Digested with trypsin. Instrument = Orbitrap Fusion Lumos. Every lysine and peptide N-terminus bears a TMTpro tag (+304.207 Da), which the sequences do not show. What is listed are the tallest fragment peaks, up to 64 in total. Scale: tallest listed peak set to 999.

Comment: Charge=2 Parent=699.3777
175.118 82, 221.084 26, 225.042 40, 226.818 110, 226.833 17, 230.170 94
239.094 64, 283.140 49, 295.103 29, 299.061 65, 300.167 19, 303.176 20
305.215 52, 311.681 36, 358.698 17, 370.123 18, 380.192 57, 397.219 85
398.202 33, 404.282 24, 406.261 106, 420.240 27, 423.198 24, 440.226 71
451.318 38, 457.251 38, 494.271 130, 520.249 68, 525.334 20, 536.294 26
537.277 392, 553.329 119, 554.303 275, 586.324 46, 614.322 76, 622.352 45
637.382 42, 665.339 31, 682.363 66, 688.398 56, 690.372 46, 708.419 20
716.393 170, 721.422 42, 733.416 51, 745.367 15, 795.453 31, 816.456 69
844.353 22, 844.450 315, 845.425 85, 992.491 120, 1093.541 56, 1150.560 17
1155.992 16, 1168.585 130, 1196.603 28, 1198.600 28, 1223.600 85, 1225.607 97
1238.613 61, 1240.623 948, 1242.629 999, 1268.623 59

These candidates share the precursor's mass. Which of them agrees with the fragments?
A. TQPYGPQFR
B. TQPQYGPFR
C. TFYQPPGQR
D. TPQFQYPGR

TFYQPPGQR, option C.

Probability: 99%
Labelled peaks:
mz,ion
175.118,y1
283.140,int. PGQ
303.176,y2
305.215,intact tag
380.192,int. QPPG
406.261,b1
440.226,y4-17
457.251,y4
525.334,a2
537.277,y5-17
553.329,b2
554.303,y5
665.339,y6-17
682.363,y6
688.398,a3
690.372,precursor-18^2
716.393,b3
816.456,a4
844.450,b4
845.425,y7
992.491,y8